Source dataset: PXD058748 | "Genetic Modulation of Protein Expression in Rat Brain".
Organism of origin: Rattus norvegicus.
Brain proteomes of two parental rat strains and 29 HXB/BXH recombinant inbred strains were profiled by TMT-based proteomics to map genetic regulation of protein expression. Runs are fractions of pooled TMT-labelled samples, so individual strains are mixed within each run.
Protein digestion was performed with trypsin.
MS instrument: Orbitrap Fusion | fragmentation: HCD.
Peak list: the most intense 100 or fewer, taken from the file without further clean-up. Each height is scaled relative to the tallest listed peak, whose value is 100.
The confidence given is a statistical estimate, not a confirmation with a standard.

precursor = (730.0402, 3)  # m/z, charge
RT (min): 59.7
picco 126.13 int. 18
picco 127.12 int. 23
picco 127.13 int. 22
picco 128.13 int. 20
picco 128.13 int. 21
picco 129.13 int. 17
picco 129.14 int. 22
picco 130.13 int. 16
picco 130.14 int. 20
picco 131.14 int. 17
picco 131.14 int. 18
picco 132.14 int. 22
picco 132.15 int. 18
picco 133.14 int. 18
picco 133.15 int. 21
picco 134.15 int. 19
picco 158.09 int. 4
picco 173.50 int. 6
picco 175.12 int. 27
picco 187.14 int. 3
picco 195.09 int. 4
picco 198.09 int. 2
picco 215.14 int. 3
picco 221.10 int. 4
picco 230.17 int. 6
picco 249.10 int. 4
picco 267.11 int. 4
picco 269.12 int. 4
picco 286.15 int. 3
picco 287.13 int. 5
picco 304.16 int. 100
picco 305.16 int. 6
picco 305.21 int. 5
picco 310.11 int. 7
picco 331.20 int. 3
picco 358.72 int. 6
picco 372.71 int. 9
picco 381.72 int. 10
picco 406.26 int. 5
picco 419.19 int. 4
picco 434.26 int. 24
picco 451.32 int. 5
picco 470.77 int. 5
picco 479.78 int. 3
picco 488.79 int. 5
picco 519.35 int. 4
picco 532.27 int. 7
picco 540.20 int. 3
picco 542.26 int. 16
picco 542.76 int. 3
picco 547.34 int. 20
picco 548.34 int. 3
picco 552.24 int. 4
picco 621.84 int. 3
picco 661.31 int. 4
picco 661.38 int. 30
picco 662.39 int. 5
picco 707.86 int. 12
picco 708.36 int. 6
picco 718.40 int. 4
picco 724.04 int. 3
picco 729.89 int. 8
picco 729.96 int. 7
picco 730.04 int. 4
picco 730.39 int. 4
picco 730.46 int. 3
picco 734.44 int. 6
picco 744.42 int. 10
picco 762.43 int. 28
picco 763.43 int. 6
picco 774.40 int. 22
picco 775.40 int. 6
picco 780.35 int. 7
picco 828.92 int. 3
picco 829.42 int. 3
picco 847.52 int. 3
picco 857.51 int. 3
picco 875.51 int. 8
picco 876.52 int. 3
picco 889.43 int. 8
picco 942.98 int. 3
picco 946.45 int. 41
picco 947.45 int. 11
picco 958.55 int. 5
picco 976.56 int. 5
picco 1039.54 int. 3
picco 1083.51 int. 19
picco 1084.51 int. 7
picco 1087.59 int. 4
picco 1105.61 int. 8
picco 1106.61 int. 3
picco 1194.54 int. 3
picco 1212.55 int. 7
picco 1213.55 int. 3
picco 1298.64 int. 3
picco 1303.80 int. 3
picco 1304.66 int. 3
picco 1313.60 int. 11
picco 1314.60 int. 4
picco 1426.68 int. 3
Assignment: (tmtpro)-EINTLTEHGDLELDER
Conf.: 0.99
Modified residues: a TMTpro tag on the N-terminus | Elemental formula: C86[13C]7H151N23[15N]2O35 | Order not fixed by the main ion series: none
Assigned peaks: 126.13 tag reporter | 127.12 tag reporter | 127.13 tag reporter | 128.13 tag reporter | 128.13 tag reporter | 129.13 tag reporter | 129.14 tag reporter | 130.13 tag reporter | 130.14 tag reporter | 131.14 tag reporter | 131.14 tag reporter | 132.14 tag reporter | 132.15 tag reporter | 133.14 tag reporter | 133.15 tag reporter | 134.15 tag reporter | 158.09 y1-NH3 | 175.12 y1 | 187.14 int(TL-CO) | 195.09 int(HG) | 215.14 int(TL) | 249.10 int(EH-H2O) | 267.11 int(EH) | 286.15 y2-H2O | 287.13 y2-NH3 | 304.16 y2 | 305.16 y2 isotope | 305.21 tag ion | 310.11 int(HGD) | 406.26 a1 | 419.19 y3 | 434.26 b1 | 519.35 a2 | 532.27 y4 | 542.26 y9(2+) | 542.76 y9(2+) isotope | 547.34 b2 | 548.34 b2 isotope | 621.84 b8(2+) | 661.31 y5 | 661.38 b3 | 662.39 b3 isotope | 707.86 b10(2+) | 708.36 b10(2+) isotope | 724.04 precursor-H2O(3+) | 730.04 precursor(3+) | 734.44 a4 | 744.42 b4-H2O | 762.43 b4 | 763.43 b4 isotope | 774.40 y6 | 775.40 y6 isotope | 828.92 b12(2+) | 829.42 b12(2+) isotope | 847.52 a5 | 857.51 b5-H2O | 875.51 b5 | 876.52 b5 isotope | 889.43 y7 | 942.98 b14(2+) | 946.45 y8 | 947.45 y8 isotope | 958.55 b6-H2O | 976.56 b6 | 1083.51 y9 | 1084.51 y9 isotope | 1087.59 b7-H2O | 1105.61 b7 | 1106.61 b7 isotope | 1194.54 y10-H2O | 1212.55 y10 | 1213.55 y10 isotope | 1313.60 y11 | 1314.60 y11 isotope | 1426.68 y12